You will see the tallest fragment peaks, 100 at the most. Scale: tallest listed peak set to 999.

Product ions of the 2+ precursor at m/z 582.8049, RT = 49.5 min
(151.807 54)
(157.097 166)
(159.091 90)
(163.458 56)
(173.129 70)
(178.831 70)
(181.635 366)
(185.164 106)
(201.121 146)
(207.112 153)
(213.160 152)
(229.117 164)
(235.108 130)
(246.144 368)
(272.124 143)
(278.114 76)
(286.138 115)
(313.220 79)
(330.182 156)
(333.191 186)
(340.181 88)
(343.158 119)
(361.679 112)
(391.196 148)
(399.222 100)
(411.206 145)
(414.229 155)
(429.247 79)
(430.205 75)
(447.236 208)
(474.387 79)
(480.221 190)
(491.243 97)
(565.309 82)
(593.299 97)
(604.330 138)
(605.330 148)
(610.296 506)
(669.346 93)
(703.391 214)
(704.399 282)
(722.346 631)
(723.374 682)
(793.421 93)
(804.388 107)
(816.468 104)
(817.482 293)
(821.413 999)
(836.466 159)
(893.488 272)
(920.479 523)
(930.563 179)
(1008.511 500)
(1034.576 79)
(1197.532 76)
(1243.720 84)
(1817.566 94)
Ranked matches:
* GVDGLLYNWK (prob. 99%)
Precursor error: -1.9 ppm
Backbone bonds with an ion: 7 of 9
Stretches of unproven order: G1-V2, W9-K10
Peaks accounted for: 157.10 is b2; 159.09 is imm(W); 272.12 is b3; 286.14 is internal DGL; 333.19 is y2; 391.20 is internal LYN; 399.22 is internal DGLL; 430.21 is y3-NH3; 447.24 is y3; 610.30 is y4; 723.37 is y5; 836.47 is y6; 893.49 is y7; 1008.51 is y8

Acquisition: Species of origin: Saccharomyces cerevisiae. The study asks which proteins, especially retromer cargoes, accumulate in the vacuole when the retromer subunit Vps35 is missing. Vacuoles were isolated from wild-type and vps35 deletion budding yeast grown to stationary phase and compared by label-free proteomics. Sample conditions: strain: BY4741; material: isolated vacuoles; genotype: wild type; time: stationary phase. The proteins underwent trypsin digestion. Fragmentation was carried out by HCD, with Orbitrap Eclipse as the instrument.